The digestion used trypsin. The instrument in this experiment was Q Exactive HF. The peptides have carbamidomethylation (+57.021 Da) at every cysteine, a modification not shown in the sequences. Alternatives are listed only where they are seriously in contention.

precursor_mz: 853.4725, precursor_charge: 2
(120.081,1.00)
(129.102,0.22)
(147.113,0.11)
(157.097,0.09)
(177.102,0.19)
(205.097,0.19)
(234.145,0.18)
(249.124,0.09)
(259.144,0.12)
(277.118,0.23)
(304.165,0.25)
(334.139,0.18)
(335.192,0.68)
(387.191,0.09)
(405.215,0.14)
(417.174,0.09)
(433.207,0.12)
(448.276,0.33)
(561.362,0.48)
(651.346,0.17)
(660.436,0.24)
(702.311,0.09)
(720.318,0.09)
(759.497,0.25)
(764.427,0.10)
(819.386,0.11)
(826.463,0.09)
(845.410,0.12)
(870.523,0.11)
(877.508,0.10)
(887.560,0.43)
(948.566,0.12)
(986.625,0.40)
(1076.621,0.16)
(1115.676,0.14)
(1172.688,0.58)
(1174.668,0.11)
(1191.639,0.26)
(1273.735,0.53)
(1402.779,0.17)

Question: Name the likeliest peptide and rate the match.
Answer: VGFETGEVQVVLITSK
Estimated confidence: almost certain
Could also be: none in contention

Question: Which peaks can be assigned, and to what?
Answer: immonium F = 120.081 | y3 = 335.192 | y11 = 1172.688 | y12 = 1273.735 | y5 = 561.362 | y8 = 887.560 | y9 = 986.625 | y4 = 448.276 | y7 = 759.497 | b3 = 304.165 | int FE = 277.118 | a2 = 129.102 | int GF = 205.097 | int GF-CO = 177.102 | y2 = 234.145 | int GFE = 334.139 | y13 = 1402.779 | y10 = 1115.676 | a4 = 405.215 | b4 = 433.207 | y1 = 147.113 | b8 = 819.386 | y8-NH3 = 870.523 | int FE-CO = 249.124 | b7 = 720.318 | b7-H2O = 702.311 | b2 = 157.097

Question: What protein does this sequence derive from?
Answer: RNA methyltransferase (BATR1942_01625, A0ABM5LU84), residues 214 to 229.

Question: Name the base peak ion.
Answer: You are looking at immonium F at m/z 120.081, which corresponds to the immonium ion of phenylalanine.